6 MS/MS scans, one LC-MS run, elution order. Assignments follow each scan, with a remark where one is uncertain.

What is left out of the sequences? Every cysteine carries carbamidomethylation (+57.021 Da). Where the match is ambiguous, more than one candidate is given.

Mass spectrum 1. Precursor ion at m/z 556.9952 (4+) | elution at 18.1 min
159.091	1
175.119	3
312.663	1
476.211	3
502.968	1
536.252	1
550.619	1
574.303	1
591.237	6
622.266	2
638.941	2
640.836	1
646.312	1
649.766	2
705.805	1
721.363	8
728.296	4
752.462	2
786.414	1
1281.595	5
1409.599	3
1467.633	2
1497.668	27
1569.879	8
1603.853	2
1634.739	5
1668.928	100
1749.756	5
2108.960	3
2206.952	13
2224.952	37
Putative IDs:
* AREESWGPPRDTDHDDGER - very likely, 90%
Chemical formula: C90H133N31O36; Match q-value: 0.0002; Protein match: Eukaryotic translation initiation factor 3 subunit A (LOC113112887, A0A6P6QM27); Observed mass: 2223.952 Da
Identified fragments: y1+ +R 175.119, y4+ +DGE 476.211, y5+ +D 591.237, y6+ +H 728.296, y12+ 1409.599, b11+ 1281.595, b13+ +TD 1497.668, b14+ +H 1634.739, b15+ +D 1749.756, b16+++ +D 622.266, p+ 2224.952, immonium W 159.091

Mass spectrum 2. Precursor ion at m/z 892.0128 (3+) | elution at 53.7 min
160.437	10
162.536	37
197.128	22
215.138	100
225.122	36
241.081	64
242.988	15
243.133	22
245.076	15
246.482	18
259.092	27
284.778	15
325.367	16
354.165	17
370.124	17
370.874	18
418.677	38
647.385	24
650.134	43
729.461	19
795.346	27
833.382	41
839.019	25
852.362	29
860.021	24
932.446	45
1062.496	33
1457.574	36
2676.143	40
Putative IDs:
* ELEEEDENS[+79.9663]DDEVEVDSHTM[+15.9949]VK - toss-up, 60%
Observed mass: 2673.017 Da
Identified fragments: y7+ 833.382, y8+ +V 932.446, b2+ +EL 243.133, b2-H2O+ 225.122, b3-H2O+ 354.165, a2+ 215.138

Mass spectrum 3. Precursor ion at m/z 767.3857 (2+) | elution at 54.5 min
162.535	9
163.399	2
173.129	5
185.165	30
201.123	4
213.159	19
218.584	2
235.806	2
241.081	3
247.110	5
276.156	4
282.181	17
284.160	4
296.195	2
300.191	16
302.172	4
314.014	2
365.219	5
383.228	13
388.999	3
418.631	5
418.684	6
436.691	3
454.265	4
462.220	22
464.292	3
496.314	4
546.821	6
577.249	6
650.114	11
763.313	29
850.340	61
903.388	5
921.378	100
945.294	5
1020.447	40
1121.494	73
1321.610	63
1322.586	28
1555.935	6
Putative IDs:
* IVSLTVASGEDGEEK - near certain, 99%
Chemical formula: C64H108N16O27; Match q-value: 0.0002; Protein match: Nucleoporin NUP42 (LOC113118496, A0A6P6RE82); Observed mass: 1532.757 Da
Identified fragments: y2+ +EK 276.156, y4+ +GE 462.220, y5+ +D 577.249, y7+ +GE 763.313, y8+ +S 850.340, y9+ +A 921.378, y10+ +V 1020.447, y11+ +T 1121.494, y13+ +SL 1321.610, b2+ +IV 213.159, b3+ +S 300.191, b3-H2O+ 282.181, b5-H2O+ 496.314, a2+ 185.165, internal-SL-CO 173.129, internal-SL 201.123, internal-SLT-H2O 284.160, internal-SLT 302.172

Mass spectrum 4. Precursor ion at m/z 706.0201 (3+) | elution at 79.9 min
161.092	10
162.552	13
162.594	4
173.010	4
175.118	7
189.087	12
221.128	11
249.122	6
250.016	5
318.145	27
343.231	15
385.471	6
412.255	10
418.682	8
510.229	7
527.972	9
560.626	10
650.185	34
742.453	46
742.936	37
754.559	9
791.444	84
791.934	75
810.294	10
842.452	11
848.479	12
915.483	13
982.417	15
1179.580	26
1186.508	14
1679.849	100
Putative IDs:
* STFTPPALSAKS[+79.9663]PLKS[+79.9663]PVK - likely, 80%
* STFTPPALS[+79.9663]AKSPLKS[+79.9663]PVK - long shot, 10%
Too few site-determining ions to place the modification firmly.
Observed mass: 2115.038 Da
Identified fragments, assuming the first: y3+ +PVK 343.231, y4+ +S[+79.9663] 510.229, y7+ +PLK 848.479, y15+ 1679.849, b2+ +ST 189.087, y4-H3PO4+ 412.255, y15-H3PO4++ 791.444, y17-H3PO4++ 915.483, b3-H2O+ 318.145, a2+ 161.092, internal-TF-CO 221.128, internal-TF 249.122

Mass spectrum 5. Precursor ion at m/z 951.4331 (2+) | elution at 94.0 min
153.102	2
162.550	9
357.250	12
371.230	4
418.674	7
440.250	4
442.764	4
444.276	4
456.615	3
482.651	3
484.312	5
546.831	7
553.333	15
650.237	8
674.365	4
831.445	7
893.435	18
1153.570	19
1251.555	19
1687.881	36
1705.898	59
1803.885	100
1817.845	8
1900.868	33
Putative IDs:
* KLEIS[+79.9663]PPTS[+79.9663]DTESPLK - toss-up, 60%
* KLEIS[+79.9663]PPT[+79.9663]SDTESPLK - long shot, 25%
Too few site-determining ions to place the modification firmly.
Protein match: Protein AHNAK2-like isoform X1 (LOC113112976, A0A6P6QMW3); Observed mass: 1900.852 Da
Identified fragments, assuming the first: y3+ +PLK 357.250, y4+ +S 444.276, y6+ +TE 674.365, y11+ 1251.555, b3+ +KLE 371.230, b4+ +I 484.312, y11-H3PO4+ 1153.570, b5-H3PO4+ 553.333

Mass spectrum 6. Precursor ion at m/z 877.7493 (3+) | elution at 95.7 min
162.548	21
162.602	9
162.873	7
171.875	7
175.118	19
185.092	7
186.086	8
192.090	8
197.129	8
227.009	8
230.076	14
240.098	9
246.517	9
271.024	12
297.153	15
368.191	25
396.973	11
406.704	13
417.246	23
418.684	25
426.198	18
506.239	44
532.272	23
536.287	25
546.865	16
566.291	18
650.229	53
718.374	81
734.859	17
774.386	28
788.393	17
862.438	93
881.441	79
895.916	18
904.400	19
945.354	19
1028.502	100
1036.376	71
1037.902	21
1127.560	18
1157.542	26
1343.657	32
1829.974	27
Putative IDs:
* APQAPAPTQPSNQDAEFYSVDLER - very likely, 90%
Chemical formula: C114H171N31O41; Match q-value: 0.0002; Protein match: Membrane-associated guanylate kinase, WW and PDZ domain-containing protein 1 (LOC113110990, A0A6P6QCZ2); Observed mass: 2630.226 Da
Identified fragments: y1+ +R 175.118, y3+ +LE 417.246, y4+ +D 532.272, y6+ +SV 718.374, y7+ +Y 881.441, y8+ +F 1028.502, y9+ +E 1157.542, b3+ +APQ 297.153, b4+ +A 368.191, b6+ +PA 536.287, b9+ +PTQ 862.438, y8-NH3++ 506.239, internal-PS 185.092

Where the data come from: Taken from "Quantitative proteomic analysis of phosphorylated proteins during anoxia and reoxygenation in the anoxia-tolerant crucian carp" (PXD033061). Source organism: Carassius carassius. The study asks how protein phosphorylation in the brain and liver of the anoxia-tolerant crucian carp changes during anoxia and reoxygenation. Fish were kept 5 days in normoxia, 5 days in anoxia, or 5 days in anoxia followed by 1 day of reoxygenation, and phosphopeptides were quantified label-free. This deposit holds only brain runs. Sample conditions: material: brain; extract: phosphopeptides (TiO2 enrichment). Cleaved with trypsin. Instrument used: Q Exactive.